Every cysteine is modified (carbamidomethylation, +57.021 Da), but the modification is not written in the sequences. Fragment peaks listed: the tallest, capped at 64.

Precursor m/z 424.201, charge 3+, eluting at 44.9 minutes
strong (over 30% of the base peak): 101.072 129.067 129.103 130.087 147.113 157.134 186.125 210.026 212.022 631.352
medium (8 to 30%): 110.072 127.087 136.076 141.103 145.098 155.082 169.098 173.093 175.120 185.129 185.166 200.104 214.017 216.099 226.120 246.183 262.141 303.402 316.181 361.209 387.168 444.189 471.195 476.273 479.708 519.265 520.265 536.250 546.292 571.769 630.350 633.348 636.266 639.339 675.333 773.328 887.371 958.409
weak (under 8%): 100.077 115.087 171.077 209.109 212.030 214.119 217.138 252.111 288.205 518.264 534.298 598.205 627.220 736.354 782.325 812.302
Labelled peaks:
147.113: y1+
262.141: y2+
361.209: y3+
636.266: y5+
773.328: y6+
387.168: y6++
887.371: y7+
444.189: y7++
958.409: y8+
479.708: y8++
536.250: y9++
571.769: y10++
129.067: b2+
200.104: b3+
129.103: y1-H2O+
130.087: y1-NH3+
471.195: y8-NH3++
101.072: a2+
110.072: H immonium
Matches:
1) GAALANHCDVDK | firm
PTMs: only the fixed ones; Chemical formula: C51H83N17O19S; Theoretical neutral mass: 1269.5772 Da; Intensity explained: 39%; Bond coverage: 9 of 11; Termini: one end was not made by the enzyme; Residues whose order the peaks leave open: G1-A2, C8-D9

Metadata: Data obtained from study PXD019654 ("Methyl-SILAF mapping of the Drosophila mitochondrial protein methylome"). Sample: Drosophila melanogaster. Enzymatic digestion was performed using trypsin. Dissociation method: HCD.